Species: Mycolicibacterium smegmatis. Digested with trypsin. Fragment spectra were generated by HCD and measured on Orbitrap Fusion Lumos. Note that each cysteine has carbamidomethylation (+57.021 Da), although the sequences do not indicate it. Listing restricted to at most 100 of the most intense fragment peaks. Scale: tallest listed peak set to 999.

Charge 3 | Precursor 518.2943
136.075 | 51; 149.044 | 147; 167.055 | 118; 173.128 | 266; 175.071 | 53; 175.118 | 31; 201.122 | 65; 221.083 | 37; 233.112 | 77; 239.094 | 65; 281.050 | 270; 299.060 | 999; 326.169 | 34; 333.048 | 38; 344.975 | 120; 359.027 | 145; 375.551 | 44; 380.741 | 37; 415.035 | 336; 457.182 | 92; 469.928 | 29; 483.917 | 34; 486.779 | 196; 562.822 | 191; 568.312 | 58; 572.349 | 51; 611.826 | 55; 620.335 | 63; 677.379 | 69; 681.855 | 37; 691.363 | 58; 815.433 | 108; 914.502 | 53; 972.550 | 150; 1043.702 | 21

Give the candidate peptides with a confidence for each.
SIIDPLVENPAKTR
Estimated probability: 99%

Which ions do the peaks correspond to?
175.12 y1
572.35 y5
815.43 y7
914.50 y8
562.82 y10++
620.34 y11++
201.12 b2
611.83 y11-NH3++
173.13 a2
326.17 internal-IDP